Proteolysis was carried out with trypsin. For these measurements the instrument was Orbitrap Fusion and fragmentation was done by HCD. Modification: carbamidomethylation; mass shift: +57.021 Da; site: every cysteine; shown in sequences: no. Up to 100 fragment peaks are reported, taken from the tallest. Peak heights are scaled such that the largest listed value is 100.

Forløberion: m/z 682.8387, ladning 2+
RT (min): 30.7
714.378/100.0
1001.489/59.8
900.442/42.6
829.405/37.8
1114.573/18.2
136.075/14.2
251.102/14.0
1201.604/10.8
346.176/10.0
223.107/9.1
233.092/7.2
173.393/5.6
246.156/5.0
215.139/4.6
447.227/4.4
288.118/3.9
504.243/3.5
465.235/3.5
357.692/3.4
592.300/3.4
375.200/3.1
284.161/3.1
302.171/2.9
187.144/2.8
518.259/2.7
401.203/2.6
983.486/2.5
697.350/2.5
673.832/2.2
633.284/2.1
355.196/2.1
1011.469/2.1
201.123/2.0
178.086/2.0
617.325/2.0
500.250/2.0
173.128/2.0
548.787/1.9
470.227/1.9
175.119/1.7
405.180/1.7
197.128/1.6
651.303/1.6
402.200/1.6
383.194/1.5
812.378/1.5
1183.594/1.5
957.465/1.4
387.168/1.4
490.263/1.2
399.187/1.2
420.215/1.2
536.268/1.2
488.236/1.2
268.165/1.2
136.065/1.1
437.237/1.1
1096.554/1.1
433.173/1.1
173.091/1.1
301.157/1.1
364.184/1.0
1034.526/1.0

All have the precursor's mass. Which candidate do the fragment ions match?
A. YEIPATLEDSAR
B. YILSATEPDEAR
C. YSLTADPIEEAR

Answer: C, YSLTADPIEEAR. Series b and y, matched ions: 3 for A, 4 for B and 17 for C.

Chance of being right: 0.99
Peaks accounted for: 136.075 is immonium Y, 173.091 is TA internal, 173.128 is SL-CO internal, 175.119 is y1, 187.144 is LT-CO internal, 197.128 is LT-H2O internal, 201.123 is SL internal, 215.139 is LT internal, 223.107 is a2, 233.092 is b2-H2O, 246.156 is y2, 251.102 is b2, 284.161 is SLT-H2O internal, 288.118 is TAD internal, 302.171 is SLT internal, 346.176 is b3-H2O, 357.692 is y6++, 364.184 is b3, 375.200 is y3, 401.203 is LTAD internal, 437.237 is a4, 447.227 is b4-H2O, 465.235 is b4, 504.243 is y4, 518.259 is b5-H2O, 536.268 is b5, 548.787 is y10-H2O++, 592.300 is y11-H2O++, 617.325 is y5, 633.284 is b6-H2O, 651.303 is b6, 673.832 is precursor-H2O++, 697.350 is y6-NH3, 714.378 is y6, 812.378 is y7-NH3, 829.405 is y7, 900.442 is y8, 983.486 is y9-H2O, 1001.489 is y9, 1096.554 is y10-H2O, 1114.573 is y10, 1183.594 is y11-H2O, 1201.604 is y11